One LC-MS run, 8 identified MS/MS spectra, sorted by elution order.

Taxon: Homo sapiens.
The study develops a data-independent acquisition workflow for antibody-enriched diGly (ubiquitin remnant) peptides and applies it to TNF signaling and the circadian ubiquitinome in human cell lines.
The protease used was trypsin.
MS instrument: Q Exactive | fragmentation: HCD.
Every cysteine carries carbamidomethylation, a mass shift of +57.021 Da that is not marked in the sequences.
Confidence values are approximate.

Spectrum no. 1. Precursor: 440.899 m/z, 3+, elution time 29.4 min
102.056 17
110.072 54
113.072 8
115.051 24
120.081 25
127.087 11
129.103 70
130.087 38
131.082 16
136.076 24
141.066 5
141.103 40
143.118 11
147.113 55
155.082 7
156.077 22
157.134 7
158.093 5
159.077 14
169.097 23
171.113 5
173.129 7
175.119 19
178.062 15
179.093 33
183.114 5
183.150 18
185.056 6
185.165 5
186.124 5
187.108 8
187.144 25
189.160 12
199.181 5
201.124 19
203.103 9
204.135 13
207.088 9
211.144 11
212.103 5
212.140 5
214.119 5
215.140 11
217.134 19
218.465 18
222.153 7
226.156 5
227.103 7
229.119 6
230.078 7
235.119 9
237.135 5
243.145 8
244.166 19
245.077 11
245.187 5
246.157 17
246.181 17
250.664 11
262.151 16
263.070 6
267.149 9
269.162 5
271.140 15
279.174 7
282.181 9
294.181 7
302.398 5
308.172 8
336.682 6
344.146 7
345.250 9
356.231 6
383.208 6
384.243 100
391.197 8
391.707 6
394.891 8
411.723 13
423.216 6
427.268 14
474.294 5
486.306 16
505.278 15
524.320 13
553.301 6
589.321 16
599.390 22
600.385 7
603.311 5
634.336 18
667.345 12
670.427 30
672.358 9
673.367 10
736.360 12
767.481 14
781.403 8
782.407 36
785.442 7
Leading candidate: GTK(gg)ALM(ox)DEVVK
Assignment confidence: very likely
Ion assignments: 147.113 y1; 246.181 y2; 345.250 y3; 173.129 y3²⁺; 474.294 y4; 589.321 y5; 736.360 y6; 159.077 b2; 129.103 y1-H2O; 130.087 y1-NH3; 672.358 y6-CH4SO; 785.442 y7-CH4SO; 141.066 b2-H2O; 383.208 b3-H2O; 131.082 a2; 102.056 Imm-E

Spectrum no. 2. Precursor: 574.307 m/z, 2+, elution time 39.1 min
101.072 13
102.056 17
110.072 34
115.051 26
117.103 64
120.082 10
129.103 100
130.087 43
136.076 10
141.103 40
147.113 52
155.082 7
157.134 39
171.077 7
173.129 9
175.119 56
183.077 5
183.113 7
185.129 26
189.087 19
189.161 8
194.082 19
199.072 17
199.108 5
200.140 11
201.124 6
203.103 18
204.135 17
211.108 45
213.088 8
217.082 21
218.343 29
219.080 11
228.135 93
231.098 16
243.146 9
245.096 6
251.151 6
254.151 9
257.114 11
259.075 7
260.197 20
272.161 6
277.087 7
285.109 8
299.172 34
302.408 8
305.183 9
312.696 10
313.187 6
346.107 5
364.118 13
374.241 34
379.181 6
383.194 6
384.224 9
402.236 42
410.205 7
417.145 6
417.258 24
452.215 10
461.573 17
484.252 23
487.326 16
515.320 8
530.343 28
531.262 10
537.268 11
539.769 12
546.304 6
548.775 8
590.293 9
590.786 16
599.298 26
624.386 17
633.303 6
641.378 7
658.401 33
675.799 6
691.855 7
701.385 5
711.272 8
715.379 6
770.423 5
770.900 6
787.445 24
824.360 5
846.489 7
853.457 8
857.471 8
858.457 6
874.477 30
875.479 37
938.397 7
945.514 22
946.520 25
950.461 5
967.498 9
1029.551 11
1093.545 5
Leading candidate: K(gg)GFADIPTGK
Assignment confidence: very likely
Ion assignments: 147.113 y1; 204.135 y2; 305.183 y3; 402.236 y4; 515.320 y5; 701.385 y7; 633.303 b5; 129.103 y1-H2O; 130.087 y1-NH3; 384.224 y4-H2O; 120.082 Imm-F

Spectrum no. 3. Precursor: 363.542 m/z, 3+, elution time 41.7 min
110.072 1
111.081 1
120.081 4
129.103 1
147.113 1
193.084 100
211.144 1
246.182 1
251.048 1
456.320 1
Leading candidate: K(gg)QDFPLVK
Assignment confidence: very likely
Ion assignments: 147.113 y1; 246.182 y2; 456.320 y4; 129.103 y1-H2O; 120.081 Imm-F

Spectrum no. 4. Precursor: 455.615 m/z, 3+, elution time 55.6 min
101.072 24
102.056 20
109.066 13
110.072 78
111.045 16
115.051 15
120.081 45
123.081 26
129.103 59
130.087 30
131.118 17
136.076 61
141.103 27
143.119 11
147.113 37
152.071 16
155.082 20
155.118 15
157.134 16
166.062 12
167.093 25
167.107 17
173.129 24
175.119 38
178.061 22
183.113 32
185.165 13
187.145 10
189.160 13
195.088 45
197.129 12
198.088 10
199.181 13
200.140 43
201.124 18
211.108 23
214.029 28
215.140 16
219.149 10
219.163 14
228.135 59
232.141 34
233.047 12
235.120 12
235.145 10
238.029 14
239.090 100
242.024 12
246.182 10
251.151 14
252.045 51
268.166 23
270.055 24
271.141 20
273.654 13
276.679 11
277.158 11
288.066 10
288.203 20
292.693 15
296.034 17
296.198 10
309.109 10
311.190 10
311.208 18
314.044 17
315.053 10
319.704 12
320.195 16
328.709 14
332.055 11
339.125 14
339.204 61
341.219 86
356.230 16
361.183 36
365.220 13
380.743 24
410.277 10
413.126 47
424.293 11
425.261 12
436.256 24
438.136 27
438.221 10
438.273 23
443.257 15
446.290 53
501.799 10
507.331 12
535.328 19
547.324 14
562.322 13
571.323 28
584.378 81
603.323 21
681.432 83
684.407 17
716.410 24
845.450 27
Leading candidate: LK(gg)QSLPPGLAVK
Assignment confidence: near certain
Ion assignments: 147.113 y1; 246.182 y2; 584.378 y6; 292.693 y6²⁺; 681.432 y7; 341.219 y7²⁺; 356.230 b2; 571.323 b4; 684.407 b5; 129.103 y1-H2O; 130.087 y1-NH3; 339.204 b2-NH3; 277.158 b4-H2O²⁺; 101.072 Imm-Q

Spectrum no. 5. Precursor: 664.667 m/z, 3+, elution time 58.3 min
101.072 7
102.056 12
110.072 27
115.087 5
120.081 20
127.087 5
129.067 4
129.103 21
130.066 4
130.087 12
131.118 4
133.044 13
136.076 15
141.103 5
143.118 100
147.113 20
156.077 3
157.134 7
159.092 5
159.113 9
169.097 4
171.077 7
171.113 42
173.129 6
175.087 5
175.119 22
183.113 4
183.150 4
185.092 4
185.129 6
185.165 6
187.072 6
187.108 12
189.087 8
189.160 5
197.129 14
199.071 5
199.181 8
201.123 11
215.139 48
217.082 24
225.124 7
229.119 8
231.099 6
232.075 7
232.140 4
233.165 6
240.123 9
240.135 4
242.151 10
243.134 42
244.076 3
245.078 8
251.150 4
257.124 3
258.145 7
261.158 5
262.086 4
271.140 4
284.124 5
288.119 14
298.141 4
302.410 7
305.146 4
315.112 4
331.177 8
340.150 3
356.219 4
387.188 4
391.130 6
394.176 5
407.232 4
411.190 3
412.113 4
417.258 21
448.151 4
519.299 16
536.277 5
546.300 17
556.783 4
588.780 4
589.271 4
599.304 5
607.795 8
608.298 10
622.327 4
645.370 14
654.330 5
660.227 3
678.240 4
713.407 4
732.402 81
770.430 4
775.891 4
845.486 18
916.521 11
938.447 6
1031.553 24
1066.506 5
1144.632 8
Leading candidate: AVSEACTEIDAISVEK(gg)R
Assignment confidence: very likely
Ion assignments: 175.119 y1; 417.258 y2; 546.300 y3; 645.370 y4; 732.402 y5; 845.486 y6; 916.521 y7; 1031.553 y8; 1144.632 y9; 171.113 b2; 258.145 b3; 387.188 b4; 240.135 b3-H2O; 143.118 a2; 288.119 int(SEA); 391.130 int(CTE); 448.151 int(SEAC); 102.056 Imm-E; 133.044 Imm-C(cam)

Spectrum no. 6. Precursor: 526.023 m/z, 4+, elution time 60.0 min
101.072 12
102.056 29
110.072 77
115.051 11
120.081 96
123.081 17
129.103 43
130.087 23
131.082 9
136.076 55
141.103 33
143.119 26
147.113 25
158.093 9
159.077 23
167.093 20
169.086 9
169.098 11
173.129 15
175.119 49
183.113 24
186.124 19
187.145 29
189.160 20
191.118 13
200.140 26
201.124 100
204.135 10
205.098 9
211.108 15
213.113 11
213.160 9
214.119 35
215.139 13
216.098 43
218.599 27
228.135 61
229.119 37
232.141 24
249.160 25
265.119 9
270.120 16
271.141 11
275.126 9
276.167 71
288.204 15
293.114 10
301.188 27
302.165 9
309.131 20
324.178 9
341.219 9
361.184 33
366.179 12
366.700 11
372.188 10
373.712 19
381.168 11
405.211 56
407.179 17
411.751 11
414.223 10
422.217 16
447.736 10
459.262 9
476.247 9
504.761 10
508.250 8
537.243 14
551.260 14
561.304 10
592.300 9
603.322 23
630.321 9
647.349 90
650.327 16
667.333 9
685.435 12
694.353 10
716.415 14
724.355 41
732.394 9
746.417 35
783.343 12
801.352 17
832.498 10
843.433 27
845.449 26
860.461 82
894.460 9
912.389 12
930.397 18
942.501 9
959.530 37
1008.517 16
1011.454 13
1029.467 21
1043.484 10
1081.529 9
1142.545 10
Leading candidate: VENGHIYDTIVNVK(gg)ETR
Assignment confidence: near certain
Ion assignments: 175.119 y1; 276.167 y2; 405.211 y3; 647.349 y4; 324.178 y4²⁺; 746.417 y5; 373.712 y5²⁺; 860.461 y6; 959.530 y7; 229.119 b2; 537.243 b5; 650.327 b6; 1029.467 b9; 1142.545 b10; 158.093 y1-NH3; 630.321 y4-NH3; 843.433 y6-NH3; 422.217 y6-NH3²⁺; 942.501 y7-NH3; 211.108 b2-H2O; 1011.454 b9-H2O; 201.124 a2; 309.131 int(NGH); 102.056 Imm-E; 110.072 Imm-H; 136.076 Imm-Y

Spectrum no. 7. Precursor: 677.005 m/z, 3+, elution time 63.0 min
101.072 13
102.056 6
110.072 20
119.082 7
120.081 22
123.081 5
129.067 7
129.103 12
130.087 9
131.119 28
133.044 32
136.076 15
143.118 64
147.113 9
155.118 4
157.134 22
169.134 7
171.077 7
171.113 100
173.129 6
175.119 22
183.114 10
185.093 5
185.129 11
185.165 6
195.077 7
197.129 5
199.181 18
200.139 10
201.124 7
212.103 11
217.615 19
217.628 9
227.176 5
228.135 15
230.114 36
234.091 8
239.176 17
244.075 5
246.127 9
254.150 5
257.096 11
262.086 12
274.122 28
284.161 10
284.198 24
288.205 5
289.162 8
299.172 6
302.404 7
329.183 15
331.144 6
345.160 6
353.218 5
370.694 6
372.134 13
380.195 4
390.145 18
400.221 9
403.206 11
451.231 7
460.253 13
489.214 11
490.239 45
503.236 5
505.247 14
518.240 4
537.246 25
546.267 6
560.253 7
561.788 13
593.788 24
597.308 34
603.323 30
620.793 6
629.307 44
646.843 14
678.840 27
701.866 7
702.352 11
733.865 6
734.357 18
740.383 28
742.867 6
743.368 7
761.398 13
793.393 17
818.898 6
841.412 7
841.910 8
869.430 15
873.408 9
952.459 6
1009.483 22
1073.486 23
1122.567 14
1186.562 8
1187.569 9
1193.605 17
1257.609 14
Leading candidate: VALCTQVALGM(ox)EHLSNNR
Assignment confidence: near certain
Ion assignments: 175.119 y1; 289.162 y2; 403.206 y3; 490.239 y4; 603.323 y5; 740.383 y6; 370.694 y6²⁺; 869.430 y7; 1073.486 y9; 537.246 y9²⁺; 1186.562 y10; 593.788 y10²⁺; 1257.609 y11; 629.307 y11²⁺; 678.840 y12²⁺; 742.867 y13²⁺; 793.393 y14²⁺; 873.408 y15²⁺; 171.113 b2; 284.198 b3; 952.459 y8-CH4SO; 1009.483 y9-CH4SO; 505.247 y9-CH4SO²⁺; 1122.567 y10-CH4SO; 561.788 y10-CH4SO²⁺; 1193.605 y11-CH4SO; 597.308 y11-CH4SO²⁺; 620.793 y11-NH3²⁺; 646.843 y12-CH4SO²⁺; 733.865 y13-H2O²⁺; 734.357 y13-NH3²⁺; 761.398 y14-CH4SO²⁺; 841.412 y15-CH4SO²⁺; 143.118 a2; 157.134 int(AL-CO); 173.129 int(LS-CO); 183.114 int(LS-H2O); 185.129 int(AL); 200.139 int(QV-CO); 201.124 int(LS); 212.103 int(TQ-H2O); 228.135 int(QV); 230.114 int(TQ); 234.091 int(CT-CO); 244.075 int(CT-H2O); 246.127 int(LC-CO); 262.086 int(CT); 274.122 int(LC); 299.172 int(QVA); 329.183 int(TQV); 345.160 int(ALC); 372.134 int(CTQ-H2O); 380.195 int(EHL); 390.145 int(CTQ); 400.221 int(TQVA); 489.214 int(CTQV); 101.072 Imm-Q; 102.056 Imm-E; 110.072 Imm-H; 133.044 Imm-C(cam); 743.368 y13²⁺ 13C; 841.910 y15-CH4SO²⁺ 13C; 1187.569 y10 13C

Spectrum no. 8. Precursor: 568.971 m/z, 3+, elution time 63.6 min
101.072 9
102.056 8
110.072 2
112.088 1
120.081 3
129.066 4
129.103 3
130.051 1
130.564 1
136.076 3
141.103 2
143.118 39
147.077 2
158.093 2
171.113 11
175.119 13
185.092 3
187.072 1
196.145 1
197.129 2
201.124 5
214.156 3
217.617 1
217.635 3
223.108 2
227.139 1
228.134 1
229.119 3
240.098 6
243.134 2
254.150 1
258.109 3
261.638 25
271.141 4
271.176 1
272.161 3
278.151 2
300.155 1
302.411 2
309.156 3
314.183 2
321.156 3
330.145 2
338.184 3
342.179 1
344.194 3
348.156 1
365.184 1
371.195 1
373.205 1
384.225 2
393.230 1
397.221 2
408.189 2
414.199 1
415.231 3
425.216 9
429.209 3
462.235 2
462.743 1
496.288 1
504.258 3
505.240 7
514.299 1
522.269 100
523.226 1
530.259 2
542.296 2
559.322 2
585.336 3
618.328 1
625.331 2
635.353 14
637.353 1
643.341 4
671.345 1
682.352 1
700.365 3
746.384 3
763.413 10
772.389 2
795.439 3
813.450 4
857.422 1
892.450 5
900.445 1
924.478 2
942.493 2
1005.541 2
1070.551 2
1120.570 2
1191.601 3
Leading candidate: GLTK(gg)ADIEQLPSYR
Assignment confidence: near certain
Ion assignments: 175.119 y1; 338.184 y2; 425.216 y3; 522.269 y4; 261.638 y4²⁺; 635.353 y5; 763.413 y6; 892.450 y7; 1005.541 y8; 1120.570 y9; 1191.601 y10; 171.113 b2; 272.161 b3; 514.299 b4; 585.336 b5; 700.365 b6; 813.450 b7; 942.493 b8; 1070.551 b9; 158.093 y1-NH3; 321.156 y2-NH3; 408.189 y3-NH3; 504.258 y4-H2O; 505.240 y4-NH3; 618.328 y5-NH3; 746.384 y6-NH3; 373.205 y6-H2O²⁺; 254.150 b3-H2O; 496.288 b4-H2O; 682.352 b6-H2O; 795.439 b7-H2O; 924.478 b8-H2O; 462.743 b8-H2O²⁺; 143.118 a2; 185.092 int(PS); 187.072 int(AD); 201.124 int(DI-CO); 229.119 int(DI); 240.098 int(EQ-H2O); 243.134 int(IE); 258.109 int(EQ); 300.155 int(ADI); 314.183 int(K(gg)A); 330.145 int(PSY-H2O); 344.194 int(TK(gg)); 348.156 int(PSY); 371.195 int(IEQ); 397.221 int(TK(gg)A-H2O); 415.231 int(TK(gg)A); 429.209 int(K(gg)AD); 530.259 int(TK(gg)AD); 542.296 int(K(gg)ADI); 101.072 Imm-Q; 102.056 Imm-E; 112.088 Imm-R-NH3; 136.076 Imm-Y